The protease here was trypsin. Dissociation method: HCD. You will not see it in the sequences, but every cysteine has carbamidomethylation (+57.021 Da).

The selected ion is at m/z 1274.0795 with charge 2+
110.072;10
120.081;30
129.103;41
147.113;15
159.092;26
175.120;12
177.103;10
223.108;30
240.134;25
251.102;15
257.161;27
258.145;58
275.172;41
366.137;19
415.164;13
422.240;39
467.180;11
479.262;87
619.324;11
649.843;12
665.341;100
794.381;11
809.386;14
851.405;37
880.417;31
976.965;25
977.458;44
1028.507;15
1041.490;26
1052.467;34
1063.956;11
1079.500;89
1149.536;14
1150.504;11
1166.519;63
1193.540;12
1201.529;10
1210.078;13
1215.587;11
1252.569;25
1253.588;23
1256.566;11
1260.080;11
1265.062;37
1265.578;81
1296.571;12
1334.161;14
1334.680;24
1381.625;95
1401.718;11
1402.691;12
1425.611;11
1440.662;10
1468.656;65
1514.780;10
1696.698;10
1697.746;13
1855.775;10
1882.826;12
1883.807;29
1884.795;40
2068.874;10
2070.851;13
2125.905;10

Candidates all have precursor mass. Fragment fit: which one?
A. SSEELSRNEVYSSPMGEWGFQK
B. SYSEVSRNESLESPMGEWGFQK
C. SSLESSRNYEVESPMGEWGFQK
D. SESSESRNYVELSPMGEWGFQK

Option: B; peptide: SYSEVSRNESLESPMGEWGFQK. Matched b and y ions per candidate: 14 for A, 19 for B, 15 for C and 14 for D.

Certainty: very strong
Identified fragments: y1 = 147.113, y2 = 275.172, y3 = 422.240, y4 = 479.262, y5 = 665.341, y6 = 794.381, y7 = 851.405, y9 = 1079.500, y10 = 1166.519, b2 = 251.102, b4 = 467.180, b7 = 809.386, b9 = 1052.467, b11 = 1252.569, b12 = 1381.625, b13 = 1468.656, b17 = 1882.826, b18 = 2068.874, b19 = 2125.905, y1-18 = 129.103, y2-18 = 257.161, y2-17 = 258.145, a2 = 223.108, a13 = 1440.662, precursor-18(2+) = 1265.062, precursor-17(2+) = 1265.578, internal-PMGE = 415.164, Imm-F = 120.081, Imm-W = 159.092